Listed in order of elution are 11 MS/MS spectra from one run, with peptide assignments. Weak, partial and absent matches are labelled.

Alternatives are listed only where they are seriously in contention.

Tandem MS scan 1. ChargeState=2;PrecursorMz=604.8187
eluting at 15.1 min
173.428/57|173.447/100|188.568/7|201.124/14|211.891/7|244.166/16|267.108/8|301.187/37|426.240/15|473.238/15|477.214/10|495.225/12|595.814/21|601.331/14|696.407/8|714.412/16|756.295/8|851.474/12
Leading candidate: EVEHIKGN[+0.9840]GPK
Est. probability: 98%
Mass error: +2.6 ppm | Taxon: Clostridioides difficile
Fragment assignments:
244.166	y_2+ +PK
301.187	y_3+ +G
473.238	y_5+ +GN[+0.9840]
601.331	y_6+ +K
714.412	y_7+ +I
851.474	y_8+ +H
426.240	y_8++
495.225	b_4+
477.214	b_4-H2O+
201.124	a_2+
595.814	prec-H2O++
267.108	internal EH

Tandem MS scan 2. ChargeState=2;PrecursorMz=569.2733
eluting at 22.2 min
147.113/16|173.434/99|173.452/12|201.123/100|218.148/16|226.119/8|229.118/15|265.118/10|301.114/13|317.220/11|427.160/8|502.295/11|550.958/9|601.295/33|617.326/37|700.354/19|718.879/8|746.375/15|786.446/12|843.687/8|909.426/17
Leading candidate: DLYEN[+0.9840]NAVAK
Est. probability: 90%
Lower-ranked matches: DLYENN[+0.9840]AVAK, probability 10%
The fragments leave the site open.
Mass error: -2.6 ppm | Taxon: Clostridioides difficile
Fragment assignments, assuming the first:
147.113	y_1+ +K
218.148	y_2+ +A
317.220	y_3+ +V
502.295	y_5+ +NA
617.326	y_6+ +N[+0.9840]
746.375	y_7+ +E
909.426	y_8+ +Y
229.118	b_2+ +DL
201.123	a_2+
301.114	internal N[+0.9840]NA

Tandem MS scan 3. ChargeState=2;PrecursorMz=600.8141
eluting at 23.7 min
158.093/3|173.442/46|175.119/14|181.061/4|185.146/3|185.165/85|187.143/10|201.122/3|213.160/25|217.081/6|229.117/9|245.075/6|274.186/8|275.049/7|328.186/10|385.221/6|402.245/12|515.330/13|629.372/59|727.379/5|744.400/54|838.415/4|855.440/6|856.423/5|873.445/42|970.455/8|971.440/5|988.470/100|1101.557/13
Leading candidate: VLDEN[+0.9840]NIQVR
Est. probability: 95%
Mass error: -0.8 ppm | Taxon: Clostridioides difficile
Fragment assignments:
175.119	y_1+ +R
274.186	y_2+ +V
402.245	y_3+ +Q
515.330	y_4+ +I
629.372	y_5+ +N
744.400	y_6+ +N[+0.9840]
873.445	y_7+ +E
988.470	y_8+ +D
1101.557	y_9+ +L
213.160	b_2+ +VL
328.186	b_3+ +D
158.093	y_1-NH3+
385.221	y_3-NH3+
727.379	y_6-NH3+
855.440	y_7-H2O+
856.423	y_7-NH3+
970.455	y_8-H2O+
971.440	y_8-NH3+
185.165	a_2+
201.122	internal LD-CO
217.081	internal DE-CO
229.117	internal LD
245.075	internal DE

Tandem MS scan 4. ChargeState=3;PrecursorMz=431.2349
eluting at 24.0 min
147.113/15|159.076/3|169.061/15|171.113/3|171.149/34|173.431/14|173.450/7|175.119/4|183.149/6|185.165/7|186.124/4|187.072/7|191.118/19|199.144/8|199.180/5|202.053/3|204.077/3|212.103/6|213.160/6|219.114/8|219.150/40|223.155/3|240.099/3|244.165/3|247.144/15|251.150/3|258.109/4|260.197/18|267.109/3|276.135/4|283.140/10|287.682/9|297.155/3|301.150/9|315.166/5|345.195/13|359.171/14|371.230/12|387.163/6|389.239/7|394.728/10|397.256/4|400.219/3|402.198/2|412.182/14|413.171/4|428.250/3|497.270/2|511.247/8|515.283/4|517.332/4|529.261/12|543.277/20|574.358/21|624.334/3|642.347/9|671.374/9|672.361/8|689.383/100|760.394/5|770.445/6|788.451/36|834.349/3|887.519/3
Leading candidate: EGAFVVN[+0.9840]GKEIK
Est. probability: 99%
Mass error: +0.7 ppm | Taxon: Clostridioides difficile
Fragment assignments:
147.113	y_1+ +K
260.197	y_2+ +I
389.239	y_3+ +E
517.332	y_4+ +K
574.358	y_5+ +G
287.682	y_5++
689.383	y_6+ +N[+0.9840]
345.195	y_6++
788.451	y_7+ +V
394.728	y_7++
887.519	y_8+ +V
187.072	b_2+ +EG
258.109	b_3+ +A
371.230	y_3-H2O+
671.374	y_6-H2O+
672.361	y_6-NH3+
770.445	y_7-H2O+
169.061	b_2-H2O+
240.099	b_3-H2O+
387.163	b_4-H2O+
159.076	a_2+
171.149	internal VV-CO
186.124	internal GK
191.118	internal AF-CO
199.144	internal VV
219.114	internal AF
219.150	internal FV-CO
247.144	internal FV
276.135	internal GAF
297.155	internal GKE-H2O
301.150	internal N[+0.9840]GK
315.166	internal GKE
400.219	internal VN[+0.9840]GK
428.250	internal GKEI

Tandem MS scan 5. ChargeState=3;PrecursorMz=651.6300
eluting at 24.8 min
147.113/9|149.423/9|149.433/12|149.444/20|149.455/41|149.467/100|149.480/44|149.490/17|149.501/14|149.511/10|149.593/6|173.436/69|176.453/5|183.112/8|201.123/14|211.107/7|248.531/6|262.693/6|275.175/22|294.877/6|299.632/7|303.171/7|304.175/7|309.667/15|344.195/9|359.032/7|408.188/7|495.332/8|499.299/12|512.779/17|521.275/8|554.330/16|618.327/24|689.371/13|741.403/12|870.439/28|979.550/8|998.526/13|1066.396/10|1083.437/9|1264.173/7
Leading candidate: EVQN[+0.9840]HEEFSYAPIM[+15.9949]NK
Est. probability: 60%
Lower-ranked matches: EVQ[+0.9840]NHEEFSYAPIM[+15.9949]NK, probability 10%
Fragment assignments, assuming the first:
147.113	y_1+ +K
408.188	y_3+ +M[+15.9949]N
521.275	y_4+ +I
618.327	y_5+ +P
309.667	y_5++
689.371	y_6+ +A
344.195	y_3-CH4SO+
554.330	y_5-CH4SO+
211.107	b_2-H2O+
1083.437	b_9-H2O+
201.123	a_2+

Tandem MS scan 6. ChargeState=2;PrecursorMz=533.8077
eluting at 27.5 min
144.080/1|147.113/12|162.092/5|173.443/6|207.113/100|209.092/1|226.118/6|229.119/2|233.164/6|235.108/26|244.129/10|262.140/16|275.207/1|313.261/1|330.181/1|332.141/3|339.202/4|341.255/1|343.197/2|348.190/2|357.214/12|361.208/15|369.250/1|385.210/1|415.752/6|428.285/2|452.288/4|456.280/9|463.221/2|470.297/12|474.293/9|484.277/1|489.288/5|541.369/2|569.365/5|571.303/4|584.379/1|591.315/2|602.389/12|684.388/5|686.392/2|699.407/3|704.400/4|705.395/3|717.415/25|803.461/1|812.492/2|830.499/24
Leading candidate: SFIDKIVDK with an M+2 precursor
Est. probability: 99%
Taxon: Clostridioides difficile
Fragment assignments:
147.113	y_1+ +K
262.140	y_2+ +D
361.208	y_3+ +V
474.293	y_4+ +I
602.389	y_5+ +K
717.415	y_6+ +D
830.499	y_7+ +I
415.752	y_7++
489.288	y_8++ +F
235.108	b_2+ +SF
348.190	b_3+ +I
463.221	b_4+ +D
591.315	b_5+ +K
704.400	b_6+ +I
803.461	b_7+ +V
244.129	y_2-H2O+
343.197	y_3-H2O+
456.280	y_4-H2O+
584.379	y_5-H2O+
699.407	y_6-H2O+
812.492	y_7-H2O+
330.181	b_3-H2O+
686.392	b_6-H2O+
207.113	a_2+
229.119	internal ID
341.255	internal KIV
357.214	internal IDK
470.297	internal IDKI

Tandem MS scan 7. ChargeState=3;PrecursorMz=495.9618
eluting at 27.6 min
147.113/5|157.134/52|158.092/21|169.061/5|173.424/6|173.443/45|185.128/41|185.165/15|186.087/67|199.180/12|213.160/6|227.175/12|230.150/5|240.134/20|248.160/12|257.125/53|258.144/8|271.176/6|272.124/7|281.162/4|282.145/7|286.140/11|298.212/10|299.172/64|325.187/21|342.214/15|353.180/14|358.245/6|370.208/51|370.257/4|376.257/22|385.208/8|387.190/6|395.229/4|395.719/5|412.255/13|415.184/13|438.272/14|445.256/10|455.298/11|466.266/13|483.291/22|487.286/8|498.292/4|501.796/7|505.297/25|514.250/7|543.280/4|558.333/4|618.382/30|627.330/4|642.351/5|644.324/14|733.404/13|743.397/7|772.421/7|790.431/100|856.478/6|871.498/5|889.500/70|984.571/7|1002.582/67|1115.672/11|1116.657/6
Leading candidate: IANAILVGDIEKTK with an M+1 precursor
Est. probability: 99%
Taxon: Clostridioides difficile
Fragment assignments:
147.113	y_1+ +K
248.160	y_2+ +T
376.257	y_3+ +K
505.297	y_4+ +E
618.382	y_5+ +I
733.404	y_6+ +D
790.431	y_7+ +G
395.719	y_7++
889.500	y_8+ +V
445.256	y_8++
1002.582	y_9+ +L
501.796	y_9++
1115.672	y_10+ +I
558.333	y_10++
185.128	b_2+ +IA
299.172	b_3+ +N
370.208	b_4+ +A
483.291	b_5+ +I
230.150	y_2-H2O+
358.245	y_3-H2O+
487.286	y_4-H2O+
772.421	y_7-H2O+
871.498	y_8-H2O+
984.571	y_9-H2O+
281.162	b_3-H2O+
282.145	b_3-NH3+
353.180	b_4-NH3+
466.266	b_5-NH3+
157.134	a_2+
271.176	a_3+
342.214	a_4+
455.298	a_5+
158.092	internal AN-CO
185.165	internal LV-CO
186.087	internal AN
199.180	internal IL-CO
213.160	internal LV
227.175	internal IL
240.134	internal EK-H2O
257.125	internal ANA
258.144	internal EK
272.124	internal VGD
286.140	internal GDI
298.212	internal AIL
385.208	internal LVGD
412.255	internal NAIL
415.184	internal GDIE

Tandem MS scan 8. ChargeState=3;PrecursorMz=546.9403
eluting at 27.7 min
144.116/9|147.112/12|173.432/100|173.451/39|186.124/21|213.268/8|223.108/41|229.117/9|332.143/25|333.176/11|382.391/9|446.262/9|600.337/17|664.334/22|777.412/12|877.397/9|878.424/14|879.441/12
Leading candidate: GKPTN[+0.9840]SEFIAM[+15.9949]IADK
Est. probability: 85%
Mass error: +1.2 ppm
Fragment assignments:
147.112	y_1+ +K
333.176	y_3+ +AD
446.262	y_4+ +I
664.334	y_6+ +AM[+15.9949]
777.412	y_7+ +I
186.124	b_2+ +GK
600.337	y_6-CH4SO+

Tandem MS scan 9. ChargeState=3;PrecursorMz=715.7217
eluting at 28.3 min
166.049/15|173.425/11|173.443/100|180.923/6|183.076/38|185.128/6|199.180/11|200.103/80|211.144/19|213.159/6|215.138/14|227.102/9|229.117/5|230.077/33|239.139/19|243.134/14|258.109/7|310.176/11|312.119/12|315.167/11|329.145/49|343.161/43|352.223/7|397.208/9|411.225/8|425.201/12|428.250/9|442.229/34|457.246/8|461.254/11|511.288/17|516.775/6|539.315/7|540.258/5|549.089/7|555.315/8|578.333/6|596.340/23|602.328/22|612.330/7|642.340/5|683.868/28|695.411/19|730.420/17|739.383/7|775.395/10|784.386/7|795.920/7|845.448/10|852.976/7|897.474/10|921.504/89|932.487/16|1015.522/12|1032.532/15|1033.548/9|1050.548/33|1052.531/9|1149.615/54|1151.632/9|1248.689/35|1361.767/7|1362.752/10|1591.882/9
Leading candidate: AQELINN[+0.9840]IVVEPEVGKTYK
Est. probability: 55%
Lower-ranked matches: AQELIN[+0.9840]NIVVEPEVGKTYK, probability 40%
The fragments leave the site open.
Taxon: Clostridioides difficile
Fragment assignments, assuming the first:
310.176	y_2+ +YK
411.225	y_3+ +T
539.315	y_4+ +K
596.340	y_5+ +G
695.411	y_6+ +V
921.504	y_8+ +PE
461.254	y_8++
1050.548	y_9+ +E
1149.615	y_10+ +V
1248.689	y_11+ +V
1361.767	y_12+ +I
795.920	y_14++ +NN[+0.9840]
200.103	b_2+ +AQ
329.145	b_3+ +E
442.229	b_4+ +L
555.315	b_5+ +I
784.386	b_7+ +NN[+0.9840]
897.474	b_8+ +I
578.333	y_5-H2O+
1032.532	y_9-H2O+
516.775	y_9-H2O++
183.076	b_2-NH3+
312.119	b_3-NH3+
425.201	b_4-NH3+
213.159	internal IV
215.138	internal EL-CO
227.102	internal EP
229.117	internal N[+0.9840]I
230.077	internal NN[+0.9840]
243.134	internal EL
258.109	internal QE
343.161	internal INN[+0.9840]
511.288	internal PEVGK

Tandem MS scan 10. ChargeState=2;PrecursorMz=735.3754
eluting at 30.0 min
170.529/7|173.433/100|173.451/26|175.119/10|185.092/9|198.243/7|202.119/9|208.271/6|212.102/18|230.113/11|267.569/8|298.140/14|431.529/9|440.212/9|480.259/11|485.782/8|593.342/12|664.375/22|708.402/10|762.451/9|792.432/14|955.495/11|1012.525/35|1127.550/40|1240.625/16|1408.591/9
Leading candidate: QTLN[+0.9840]GYQALSFAR
Est. probability: 90%
Mass error: +3.5 ppm | Taxon: Clostridioides difficile
Fragment assignments:
175.119	y_1+ +R
480.259	y_4+ +SFA
593.342	y_5+ +L
664.375	y_6+ +A
792.432	y_7+ +Q
955.495	y_8+ +Y
1012.525	y_9+ +G
1127.550	y_10+ +N[+0.9840]
1240.625	y_11+ +L
230.113	b_2+ +QT
212.102	b_2-H2O+
440.212	b_4-H2O+
202.119	a_2+

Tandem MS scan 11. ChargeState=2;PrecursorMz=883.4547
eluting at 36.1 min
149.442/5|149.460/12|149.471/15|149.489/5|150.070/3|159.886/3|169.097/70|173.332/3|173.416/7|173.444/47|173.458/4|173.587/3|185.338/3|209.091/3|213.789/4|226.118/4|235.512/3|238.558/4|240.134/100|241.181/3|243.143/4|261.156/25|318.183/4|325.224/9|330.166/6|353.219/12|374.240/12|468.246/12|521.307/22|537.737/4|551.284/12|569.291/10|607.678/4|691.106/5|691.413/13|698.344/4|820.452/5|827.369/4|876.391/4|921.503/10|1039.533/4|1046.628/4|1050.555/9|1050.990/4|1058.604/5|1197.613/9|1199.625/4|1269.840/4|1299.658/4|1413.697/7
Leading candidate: [+26.0157]-AAALDTFETEGLFLNK
Est. probability: 90%
Mass error: +0.8 ppm
Fragment assignments:
261.156	y_2+ +NK
374.240	y_3+ +L
521.307	y_4+ +F
691.413	y_6+ +GL
820.452	y_7+ +E
921.503	y_8+ +T
1050.555	y_9+ +E
1197.613	y_10+ +F
1413.697	y_12+ +DT
169.097	b_2+ +[+26.0157]-AA
240.134	b_3+ +A
353.219	b_4+ +L
468.246	b_5+ +D
569.291	b_6+ +T
243.143	y_2-H2O+
551.284	b_6-H2O+
698.344	b_7-H2O+
325.224	a_4+
318.183	internal GLF
330.166	internal LDT

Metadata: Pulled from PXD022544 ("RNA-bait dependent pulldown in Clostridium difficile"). Taxonomy: Clostridioides difficile 630. Sample details: strain: 630; material: cell lysate; extract: RNA-bait pull-down eluate (streptavidin beads). Enzyme: trypsin. The instrument in this experiment was Orbitrap Fusion; ions were fragmented by HCD.